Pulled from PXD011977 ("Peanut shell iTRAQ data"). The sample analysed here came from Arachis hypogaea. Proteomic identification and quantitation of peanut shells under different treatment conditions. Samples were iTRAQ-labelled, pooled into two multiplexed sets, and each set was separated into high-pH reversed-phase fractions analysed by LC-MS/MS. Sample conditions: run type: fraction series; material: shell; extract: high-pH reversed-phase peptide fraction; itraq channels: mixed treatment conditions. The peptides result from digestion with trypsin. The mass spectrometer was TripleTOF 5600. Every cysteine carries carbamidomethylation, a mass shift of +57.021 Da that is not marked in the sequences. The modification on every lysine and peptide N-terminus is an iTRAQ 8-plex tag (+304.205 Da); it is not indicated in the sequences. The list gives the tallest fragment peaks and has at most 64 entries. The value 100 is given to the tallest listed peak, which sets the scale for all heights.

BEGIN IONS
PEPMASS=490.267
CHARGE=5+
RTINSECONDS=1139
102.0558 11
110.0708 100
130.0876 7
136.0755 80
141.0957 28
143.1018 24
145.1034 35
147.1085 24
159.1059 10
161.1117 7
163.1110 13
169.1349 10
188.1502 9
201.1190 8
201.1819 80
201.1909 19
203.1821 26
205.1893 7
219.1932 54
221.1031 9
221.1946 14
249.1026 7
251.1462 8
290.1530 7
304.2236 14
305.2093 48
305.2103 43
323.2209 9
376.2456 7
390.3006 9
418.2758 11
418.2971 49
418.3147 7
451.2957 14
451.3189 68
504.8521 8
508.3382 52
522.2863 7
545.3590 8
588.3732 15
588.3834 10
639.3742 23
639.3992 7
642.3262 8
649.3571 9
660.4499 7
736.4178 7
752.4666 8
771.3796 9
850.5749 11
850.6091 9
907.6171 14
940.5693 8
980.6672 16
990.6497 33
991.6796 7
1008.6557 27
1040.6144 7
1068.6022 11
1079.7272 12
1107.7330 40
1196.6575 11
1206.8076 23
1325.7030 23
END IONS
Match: LHLRDEAGEYLEEHK
Assignment confidence: 0.90
Chemical formula: C94[13C]14H171N29[15N]2O33; Matched intensity: 33%; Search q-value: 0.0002; Observed mass: 2446.299 Da; Residues whose order the peaks leave open: H2-E6, A7-G8, Y10-E13
Peak annotations:
451.3189,y1
588.3732,y2
418.2971,b1
1068.6022,b6
1196.6575,b8
1325.7030,b9
390.3006,a1
1040.6144,a6
102.0558,E immonium
110.0708,H immonium
136.0755,Y immonium
305.2103,tag ion